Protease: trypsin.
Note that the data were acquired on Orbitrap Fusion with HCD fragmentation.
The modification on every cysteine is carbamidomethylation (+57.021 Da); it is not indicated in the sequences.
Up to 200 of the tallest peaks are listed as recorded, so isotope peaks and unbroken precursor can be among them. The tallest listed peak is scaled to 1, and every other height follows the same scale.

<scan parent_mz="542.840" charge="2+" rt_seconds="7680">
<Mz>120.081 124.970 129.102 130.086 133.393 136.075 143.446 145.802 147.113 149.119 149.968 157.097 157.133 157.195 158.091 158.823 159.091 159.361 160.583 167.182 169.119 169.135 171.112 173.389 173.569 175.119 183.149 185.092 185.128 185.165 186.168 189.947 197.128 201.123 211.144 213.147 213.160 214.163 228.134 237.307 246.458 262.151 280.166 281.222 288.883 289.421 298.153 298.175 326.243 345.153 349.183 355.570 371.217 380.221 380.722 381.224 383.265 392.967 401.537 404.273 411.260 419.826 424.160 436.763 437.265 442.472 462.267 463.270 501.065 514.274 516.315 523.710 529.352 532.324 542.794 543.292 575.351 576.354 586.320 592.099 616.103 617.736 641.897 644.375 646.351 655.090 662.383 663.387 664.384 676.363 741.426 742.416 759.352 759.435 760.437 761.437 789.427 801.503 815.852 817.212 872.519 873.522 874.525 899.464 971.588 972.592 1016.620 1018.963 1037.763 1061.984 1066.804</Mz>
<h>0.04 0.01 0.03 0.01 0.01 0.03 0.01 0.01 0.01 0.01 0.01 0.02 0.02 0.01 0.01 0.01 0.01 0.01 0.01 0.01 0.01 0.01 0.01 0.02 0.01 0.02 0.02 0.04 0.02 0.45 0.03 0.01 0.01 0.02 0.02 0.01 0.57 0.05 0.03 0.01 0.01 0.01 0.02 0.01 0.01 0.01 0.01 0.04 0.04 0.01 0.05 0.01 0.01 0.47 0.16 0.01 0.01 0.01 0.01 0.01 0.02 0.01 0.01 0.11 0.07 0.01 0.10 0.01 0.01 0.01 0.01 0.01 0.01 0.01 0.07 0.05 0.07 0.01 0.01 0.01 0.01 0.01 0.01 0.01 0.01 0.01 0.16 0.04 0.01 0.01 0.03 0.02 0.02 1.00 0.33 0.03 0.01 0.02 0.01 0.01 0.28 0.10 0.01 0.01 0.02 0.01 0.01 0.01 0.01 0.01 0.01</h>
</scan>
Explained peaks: int. PS-CO 157.097, y1-NH3 158.091, y1 175.119, int. LP-CO 183.149, int. PS 185.092, a2 185.165, a2 isotope 186.168, int. SL 201.123, int. LP 211.144, b2 213.160, b2 isotope 214.163, y2 262.151, int. LPS-H2O 280.166, int. LPS 298.175, b3 326.243, y3 349.183, y7-H2O++ 371.217, y7++ 380.221, y7++ isotope 380.722, y7++ 2nd isotope 381.224, int. LPSL 411.260, y8++ 436.763, y8++ isotope 437.265, y4 462.267, y4 isotope 463.270, y5 575.351, y5 isotope 576.354, y6-H2O 644.375, y6 662.383, y6 isotope 663.387, y6 2nd isotope 664.384, y7-H2O 741.426, y7-NH3 742.416, y7 759.435, y7 isotope 760.437, y7 2nd isotope 761.437, y8 872.519, y8 isotope 873.522, y8 2nd isotope 874.525, y9 971.588, y9 isotope 972.592
Call: LVLPSLISSR
Confidence: very strong
Other contenders: none in contention
Calculated monoisotopic mass: 1083.6652 Da | Explained intensity: 84% | Cleavages seen: 9 of 9 | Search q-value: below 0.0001 | Measured neutral mass: 1083.665 Da | Stretches of unproven order: none